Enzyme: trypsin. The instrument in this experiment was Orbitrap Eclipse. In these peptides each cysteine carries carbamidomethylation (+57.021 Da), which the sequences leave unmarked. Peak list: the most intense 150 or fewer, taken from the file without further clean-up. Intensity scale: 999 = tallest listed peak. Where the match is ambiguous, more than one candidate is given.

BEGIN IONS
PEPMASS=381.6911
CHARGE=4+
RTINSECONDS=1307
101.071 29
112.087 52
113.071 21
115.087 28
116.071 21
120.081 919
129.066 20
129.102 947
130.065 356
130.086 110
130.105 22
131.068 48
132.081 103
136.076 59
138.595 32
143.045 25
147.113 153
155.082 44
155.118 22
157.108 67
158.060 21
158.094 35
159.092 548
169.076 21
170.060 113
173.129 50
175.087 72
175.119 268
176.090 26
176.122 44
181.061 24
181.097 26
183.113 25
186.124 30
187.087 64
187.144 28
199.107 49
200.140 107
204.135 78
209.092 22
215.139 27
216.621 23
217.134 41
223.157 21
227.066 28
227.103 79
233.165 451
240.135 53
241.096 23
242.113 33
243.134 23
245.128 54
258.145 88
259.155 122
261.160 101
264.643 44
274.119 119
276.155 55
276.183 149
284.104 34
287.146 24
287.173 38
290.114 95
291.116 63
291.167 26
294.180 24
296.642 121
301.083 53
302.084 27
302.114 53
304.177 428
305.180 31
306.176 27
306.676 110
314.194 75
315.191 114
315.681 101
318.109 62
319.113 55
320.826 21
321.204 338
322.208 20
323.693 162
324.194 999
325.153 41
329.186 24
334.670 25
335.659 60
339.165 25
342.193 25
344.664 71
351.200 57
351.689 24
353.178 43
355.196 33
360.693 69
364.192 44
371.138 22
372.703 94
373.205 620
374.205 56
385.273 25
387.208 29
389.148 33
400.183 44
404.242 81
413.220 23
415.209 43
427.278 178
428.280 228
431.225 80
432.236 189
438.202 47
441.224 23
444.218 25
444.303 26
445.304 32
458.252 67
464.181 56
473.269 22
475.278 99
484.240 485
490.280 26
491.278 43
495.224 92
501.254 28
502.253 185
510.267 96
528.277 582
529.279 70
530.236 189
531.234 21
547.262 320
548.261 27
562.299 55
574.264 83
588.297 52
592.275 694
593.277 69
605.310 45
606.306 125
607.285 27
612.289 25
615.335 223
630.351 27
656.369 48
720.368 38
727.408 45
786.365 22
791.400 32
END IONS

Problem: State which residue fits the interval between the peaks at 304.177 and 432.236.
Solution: The interval measures 128.059 and matches glutamine (Q), residue mass 128.059.

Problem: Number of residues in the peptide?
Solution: The peptide is 13 residues long.

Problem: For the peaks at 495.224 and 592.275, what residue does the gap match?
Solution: Gap: 97.051 | Match: proline (P) | Residue mass: 97.053

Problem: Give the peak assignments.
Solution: 147.113 y(1) +K, 204.135 y(2) +G, 438.202 y(4) +SM[Oxidation], 495.224 y(5) +G, 592.275 y(6) +P, 296.642 y(6)²⁺, 720.368 y(7) +K, 360.693 y(7)²⁺, 304.177 b(2) +RF, 432.236 b(3) +Q, 216.621 b(3)²⁺, 547.262 b(4) +D, 129.102 y(1)-H2O, 130.086 y(1)-NH3, 186.124 y(2)-H2O, 287.173 y(3)-CH4SO, 374.205 y(4)-CH4SO, 431.225 y(5)-CH4SO, 528.277 y(6)-CH4SO, 574.264 y(6)-H2O, 264.643 y(6)-CH4SO²⁺, 656.369 y(7)-CH4SO, 727.408 y(8)-CH4SO, 415.209 b(3)-NH3, 530.236 b(4)-NH3, 786.365 b(6)-H2O, 276.183 a(2), 404.242 a(3), 242.113 int. PGS, 389.148 int. PGSM[Oxidation], 101.071 imm(Q), 112.087 imm(R-NH3), 120.081 imm(F), 159.092 imm(W), 130.105 y(1)-H2O 13C, 305.180 b(2) 13C, 529.279 y(6)-CH4SO 13C, 531.234 b(4)-NH3 13C, 548.261 b(4) 13C, 593.277 y(6) 13C

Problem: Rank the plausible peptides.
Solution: {"RFQDWAKPGSM[Oxidation]GK": "99%"}

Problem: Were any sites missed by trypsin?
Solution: The enzyme failed to cut after R1, giving a count of 1.

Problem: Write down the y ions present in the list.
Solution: y1, y2, y4, y5, y6 and y7.

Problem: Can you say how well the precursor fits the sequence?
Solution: Calculation gives m/z 381.6910, hence an error of +0.1 ppm.